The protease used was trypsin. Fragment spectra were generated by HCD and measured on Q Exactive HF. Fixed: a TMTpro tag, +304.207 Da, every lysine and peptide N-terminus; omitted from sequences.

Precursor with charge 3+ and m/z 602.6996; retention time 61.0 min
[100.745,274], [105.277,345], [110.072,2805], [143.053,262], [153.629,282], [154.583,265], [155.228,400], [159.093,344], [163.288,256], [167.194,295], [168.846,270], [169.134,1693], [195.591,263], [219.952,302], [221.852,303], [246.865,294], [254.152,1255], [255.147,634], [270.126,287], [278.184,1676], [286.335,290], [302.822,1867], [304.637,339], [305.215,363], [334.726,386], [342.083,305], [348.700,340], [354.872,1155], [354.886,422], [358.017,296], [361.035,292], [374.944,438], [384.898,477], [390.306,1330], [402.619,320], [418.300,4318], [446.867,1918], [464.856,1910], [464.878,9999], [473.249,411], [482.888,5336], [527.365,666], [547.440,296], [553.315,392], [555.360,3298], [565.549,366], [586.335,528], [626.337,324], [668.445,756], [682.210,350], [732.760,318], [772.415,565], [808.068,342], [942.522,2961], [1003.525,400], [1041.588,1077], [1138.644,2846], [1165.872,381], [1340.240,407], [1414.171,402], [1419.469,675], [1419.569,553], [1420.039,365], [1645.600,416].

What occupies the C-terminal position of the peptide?
Residue: arginine (R).

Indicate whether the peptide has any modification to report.
None.

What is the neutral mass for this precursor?
(m/z − 1.00728) × 3 = 1805.077 Da.

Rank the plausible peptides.
LHLPVGLWINSPR
P(correct): 99%

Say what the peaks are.
imm(H)	110.072
imm(W)	159.093
internal-PVG	254.152
y2-17	255.147
b2^2	278.184
whole tag	305.215
b3^2	334.726
a1	390.306
b1	418.300
y4	473.249
a2	527.365
internal-PVGLW	553.315
b2	555.360
y5	586.335
b3	668.445
y6	772.415
y8	942.522
y9	1041.588
y10	1138.644

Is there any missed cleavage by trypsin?
No.